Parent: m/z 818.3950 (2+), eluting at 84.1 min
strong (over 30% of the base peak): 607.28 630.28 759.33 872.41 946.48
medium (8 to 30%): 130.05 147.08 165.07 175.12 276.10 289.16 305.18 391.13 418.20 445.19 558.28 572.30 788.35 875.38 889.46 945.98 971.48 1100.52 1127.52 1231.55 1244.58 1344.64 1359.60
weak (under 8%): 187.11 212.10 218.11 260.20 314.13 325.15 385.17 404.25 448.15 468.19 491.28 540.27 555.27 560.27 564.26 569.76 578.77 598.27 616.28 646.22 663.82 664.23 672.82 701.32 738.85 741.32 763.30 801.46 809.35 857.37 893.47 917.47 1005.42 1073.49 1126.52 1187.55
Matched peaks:
b11-H2O^2 578.77
b12-H2O^2 607.28
b12^2 616.28
b5 630.28
b13-H2O^2 663.82
b13^2 672.82
b6 701.32
b7 788.35
b8-H2O 857.37
b8 875.38
b10 1073.49
b12 1231.55
b13 1344.64
Top hit: [Carbamidomethyl]-REEASASSPTTGLVSS
Est. probability: 0.35
Precursor neutral mass: 1634.775 Da

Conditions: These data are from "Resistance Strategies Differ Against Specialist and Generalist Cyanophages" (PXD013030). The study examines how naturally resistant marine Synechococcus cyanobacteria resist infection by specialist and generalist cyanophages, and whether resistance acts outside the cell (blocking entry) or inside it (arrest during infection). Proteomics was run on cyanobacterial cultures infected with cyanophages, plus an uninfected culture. Recorded for this sample: organism: Synechococcus; treatment: cyanophage infection. Proteolysis: trypsin. The instrument was Q Exactive, and the fragmentation method was HCD.